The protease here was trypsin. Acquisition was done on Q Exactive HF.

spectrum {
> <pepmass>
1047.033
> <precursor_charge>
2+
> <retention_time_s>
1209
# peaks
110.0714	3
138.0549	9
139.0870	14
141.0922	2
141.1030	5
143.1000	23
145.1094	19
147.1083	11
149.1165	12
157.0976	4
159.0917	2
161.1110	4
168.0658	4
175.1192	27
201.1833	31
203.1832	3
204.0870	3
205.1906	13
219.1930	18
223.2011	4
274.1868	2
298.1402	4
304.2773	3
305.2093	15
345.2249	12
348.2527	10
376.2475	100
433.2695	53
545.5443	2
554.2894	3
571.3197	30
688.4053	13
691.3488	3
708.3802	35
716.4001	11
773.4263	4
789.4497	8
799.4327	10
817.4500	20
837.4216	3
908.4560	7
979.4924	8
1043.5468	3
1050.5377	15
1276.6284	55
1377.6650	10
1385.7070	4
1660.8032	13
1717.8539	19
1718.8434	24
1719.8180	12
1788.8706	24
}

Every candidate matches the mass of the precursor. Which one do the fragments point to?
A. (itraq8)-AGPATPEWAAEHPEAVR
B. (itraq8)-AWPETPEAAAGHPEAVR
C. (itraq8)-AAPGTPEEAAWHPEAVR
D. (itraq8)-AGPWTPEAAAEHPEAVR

D. Match counts for b and y ions: 13 for A, 9 for B, 8 for C and 19 for D.

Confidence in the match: firm, 99%
What each peak is: 175.1192: y1; 274.1868: y2; 345.2249: y3; 571.3197: y5; 708.3802: y6; 837.4216: y7; 908.4560: y8; 979.4924: y9; 1050.5377: y10; 1276.6284: y12; 1377.6650: y13; 1660.8032: y15; 1717.8539: y16; 376.2475: b1; 433.2695: b2; 716.4001: b4; 817.4500: b5; 1043.5468: b7; 1385.7070: b11; 554.2894: y5-NH3; 691.3488: y6-NH3; 799.4327: b5-H2O; 348.2527: a1; 688.4053: a4; 298.1402: internal PEA; 110.0714: Imm-H; 159.0917: Imm-W; 1718.8434: y16 isotope